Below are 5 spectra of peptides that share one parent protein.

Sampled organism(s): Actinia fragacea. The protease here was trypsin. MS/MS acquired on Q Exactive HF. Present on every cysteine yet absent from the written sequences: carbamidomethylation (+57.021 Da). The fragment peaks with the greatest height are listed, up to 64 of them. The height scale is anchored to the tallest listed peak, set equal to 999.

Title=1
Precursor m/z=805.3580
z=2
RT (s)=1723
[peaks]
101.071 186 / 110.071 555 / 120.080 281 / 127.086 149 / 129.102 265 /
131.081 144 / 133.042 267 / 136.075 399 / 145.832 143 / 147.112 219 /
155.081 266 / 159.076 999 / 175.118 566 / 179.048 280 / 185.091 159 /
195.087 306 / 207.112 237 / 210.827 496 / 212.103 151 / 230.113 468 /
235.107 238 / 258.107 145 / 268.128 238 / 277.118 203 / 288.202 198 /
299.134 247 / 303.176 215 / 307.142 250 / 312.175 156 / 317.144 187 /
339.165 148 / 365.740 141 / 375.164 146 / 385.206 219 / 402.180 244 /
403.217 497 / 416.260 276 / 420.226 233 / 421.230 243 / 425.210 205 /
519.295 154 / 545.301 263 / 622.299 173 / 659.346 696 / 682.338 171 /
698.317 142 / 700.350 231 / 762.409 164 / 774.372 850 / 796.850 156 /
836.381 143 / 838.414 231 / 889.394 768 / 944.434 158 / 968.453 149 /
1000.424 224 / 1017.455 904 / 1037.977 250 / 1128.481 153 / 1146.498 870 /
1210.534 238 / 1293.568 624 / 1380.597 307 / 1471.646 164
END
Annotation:
mz,ion
175.12,y1
303.18,y2
416.26,y3
545.30,y4
659.35,y5
774.37,y6
889.39,y7
1017.46,y8
1146.50,y9
1293.57,y10
1380.60,y11
159.08,b2
230.11,b3
317.14,b4
1000.42,y8-17
1128.48,y9-18
212.10,b3-18
299.13,b4-18
131.08,a2
207.11,internal SF-28
235.11,internal SF
258.11,internal EQ
277.12,internal FE
101.07,Imm-Q
120.08,Imm-F
Candidate peptides:
1. SAASFEQDN[Deamidated]NELQR | probable
2. SAASFEQDNN[Deamidated]ELQR | outside chance
The fragments leave the site open.

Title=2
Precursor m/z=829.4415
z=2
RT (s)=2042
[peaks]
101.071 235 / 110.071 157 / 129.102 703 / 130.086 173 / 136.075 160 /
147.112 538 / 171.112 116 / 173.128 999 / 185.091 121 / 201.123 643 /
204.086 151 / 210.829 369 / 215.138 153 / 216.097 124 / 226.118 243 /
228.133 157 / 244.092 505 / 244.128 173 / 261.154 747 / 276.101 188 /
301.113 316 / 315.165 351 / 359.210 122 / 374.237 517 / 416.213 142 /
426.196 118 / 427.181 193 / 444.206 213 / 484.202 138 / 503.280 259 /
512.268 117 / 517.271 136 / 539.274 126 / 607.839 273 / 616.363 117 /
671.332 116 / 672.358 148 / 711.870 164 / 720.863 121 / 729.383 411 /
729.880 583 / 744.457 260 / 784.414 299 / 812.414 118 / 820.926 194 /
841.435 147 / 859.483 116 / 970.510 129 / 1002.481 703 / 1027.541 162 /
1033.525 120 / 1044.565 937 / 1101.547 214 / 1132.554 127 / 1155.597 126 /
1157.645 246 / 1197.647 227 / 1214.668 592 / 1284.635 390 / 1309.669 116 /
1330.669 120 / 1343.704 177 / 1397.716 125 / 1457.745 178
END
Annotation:
mz,ion
147.11,y1
261.15,y2
374.24,y3
503.28,y4
616.36,y5
744.46,y6
859.48,y7
1044.57,y9
1157.65,y10
1214.67,y11
607.84,y11^2+
1343.70,y12
672.36,y12^2+
1457.75,y13
729.38,y13^2+
201.12,b2
315.17,b3
444.21,b4
671.33,b7
1155.60,b11
1284.64,b12
1397.72,b13
129.10,y1-18
130.09,y1-17
244.13,y2-17
970.51,y8-17
1027.54,y9-17
1197.65,y11-17
720.86,y13-17^2+
426.20,b4-18
427.18,b4-17
484.20,b5-17
173.13,a2
416.21,a4
820.93,precursor-17^2+
171.11,internal GL
216.10,internal NE-28
228.13,internal LN
244.09,internal NE
301.11,internal NEG
101.07,Imm-Q
729.88,y13^2+ M+1
Candidate peptides:
1. SLNEGLGQDKLELNK | secure

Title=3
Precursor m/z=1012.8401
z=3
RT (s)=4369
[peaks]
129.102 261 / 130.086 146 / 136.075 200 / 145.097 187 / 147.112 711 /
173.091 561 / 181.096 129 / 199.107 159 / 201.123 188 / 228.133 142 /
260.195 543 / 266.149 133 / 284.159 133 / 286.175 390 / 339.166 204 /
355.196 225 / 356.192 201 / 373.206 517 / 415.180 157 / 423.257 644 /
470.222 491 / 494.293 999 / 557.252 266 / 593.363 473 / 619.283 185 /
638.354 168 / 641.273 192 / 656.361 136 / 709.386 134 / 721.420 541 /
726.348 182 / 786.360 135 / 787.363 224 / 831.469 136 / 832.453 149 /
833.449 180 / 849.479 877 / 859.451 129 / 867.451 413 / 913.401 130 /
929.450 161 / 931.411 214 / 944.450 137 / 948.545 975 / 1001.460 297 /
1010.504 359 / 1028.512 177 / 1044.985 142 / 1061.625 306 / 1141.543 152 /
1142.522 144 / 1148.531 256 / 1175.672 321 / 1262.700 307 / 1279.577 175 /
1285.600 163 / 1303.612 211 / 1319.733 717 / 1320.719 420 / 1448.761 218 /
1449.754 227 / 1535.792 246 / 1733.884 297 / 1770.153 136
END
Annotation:
mz,ion
147.11,y1
260.20,y2
423.26,y3
494.29,y4
593.36,y5
721.42,y6
849.48,y7
948.55,y8
1061.63,y9
1175.67,y10
1262.70,y11
1319.73,y12
1448.76,y13
1535.79,y14
1733.88,y16
867.45,y16^2+
173.09,b2
286.18,b3
373.21,b4
656.36,b7
929.45,b10
1028.51,b11
1303.61,b14
129.10,y1-18
130.09,y1-17
832.45,y7-17
355.20,b4-18
638.35,b7-18
709.39,b8-18
1010.50,b11-18
1141.54,b12-18
1285.60,b14-18
145.10,a2
181.10,internal PT-18
199.11,internal PT
201.12,internal IS
228.13,internal NL
266.15,internal PSV-18
284.16,internal PSV
356.19,internal VQQ
415.18,internal PTSE
470.22,internal PSVAD
557.25,internal PSVADS
136.08,Imm-Y
1449.75,y13 M+1
Candidate peptides:
1. TAISPSVADSVMGSPTSEGSNLVQQVAYLK | secure

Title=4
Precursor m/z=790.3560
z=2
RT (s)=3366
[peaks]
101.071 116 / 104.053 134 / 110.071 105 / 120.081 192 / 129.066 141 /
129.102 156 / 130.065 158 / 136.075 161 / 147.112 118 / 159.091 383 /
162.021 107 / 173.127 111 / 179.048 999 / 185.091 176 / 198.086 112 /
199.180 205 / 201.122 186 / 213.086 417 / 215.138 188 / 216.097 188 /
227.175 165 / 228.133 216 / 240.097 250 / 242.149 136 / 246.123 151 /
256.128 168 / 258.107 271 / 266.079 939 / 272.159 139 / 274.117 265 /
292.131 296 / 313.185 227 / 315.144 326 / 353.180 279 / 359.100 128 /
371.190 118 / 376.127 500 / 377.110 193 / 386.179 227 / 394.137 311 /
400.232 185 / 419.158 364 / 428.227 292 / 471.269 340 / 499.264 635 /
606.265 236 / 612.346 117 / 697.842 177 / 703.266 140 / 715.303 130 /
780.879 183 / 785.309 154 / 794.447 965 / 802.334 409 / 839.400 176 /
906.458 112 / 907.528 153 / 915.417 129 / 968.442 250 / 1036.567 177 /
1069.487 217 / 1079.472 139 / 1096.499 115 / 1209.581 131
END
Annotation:
mz,ion
179.05,y1
266.08,y2
394.14,y3
185.09,b2
256.13,b3
703.27,b7
802.33,b8
915.42,b9
376.13,y3-18
377.11,y3-17
785.31,b8-17
968.44,b10-18
1069.49,b11-18
228.13,a3
272.16,internal ATV
101.07,Imm-Q
104.05,Imm-M
Candidate peptides:
1. SPAMSDNVLATVQSC | secure

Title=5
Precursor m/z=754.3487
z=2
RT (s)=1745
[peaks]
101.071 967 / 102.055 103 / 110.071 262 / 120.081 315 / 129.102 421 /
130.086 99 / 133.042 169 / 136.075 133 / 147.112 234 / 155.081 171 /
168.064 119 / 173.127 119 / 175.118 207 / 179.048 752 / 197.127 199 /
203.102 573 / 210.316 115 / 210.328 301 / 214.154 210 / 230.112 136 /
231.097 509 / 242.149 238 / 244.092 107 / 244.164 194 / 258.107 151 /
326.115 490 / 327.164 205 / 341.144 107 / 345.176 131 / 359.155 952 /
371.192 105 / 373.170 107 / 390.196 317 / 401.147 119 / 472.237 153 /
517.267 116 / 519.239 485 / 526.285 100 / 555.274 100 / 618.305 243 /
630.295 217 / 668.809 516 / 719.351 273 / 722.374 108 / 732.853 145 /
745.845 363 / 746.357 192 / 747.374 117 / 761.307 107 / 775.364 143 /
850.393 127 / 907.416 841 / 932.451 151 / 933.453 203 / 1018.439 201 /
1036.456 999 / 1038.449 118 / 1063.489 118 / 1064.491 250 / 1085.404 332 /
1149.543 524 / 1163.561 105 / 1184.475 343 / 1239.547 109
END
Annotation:
mz,ion
147.11,y1
390.20,y3
519.24,y4
618.31,y5
719.35,y6
850.39,y7
907.42,y8
1036.46,y9
1149.54,y10
231.10,b2
359.16,b3
472.24,b4
129.10,y1-18
130.09,y1-17
373.17,y3-17
1018.44,y9-18
630.30,y11-18^2+
341.14,b3-18
203.10,a2
214.15,internal QI-28
230.11,internal EQ-28
242.15,internal QI
244.09,internal EN
258.11,internal EQ
371.19,internal EQI
101.07,Imm-Q
102.06,Imm-E
Candidate peptides:
1. TEQIEGMTVENEK | secure

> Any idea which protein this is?
Rootletin-like isoform X1 (LOC116290534, A0A6P8HCS5, Actinia tenebrosa).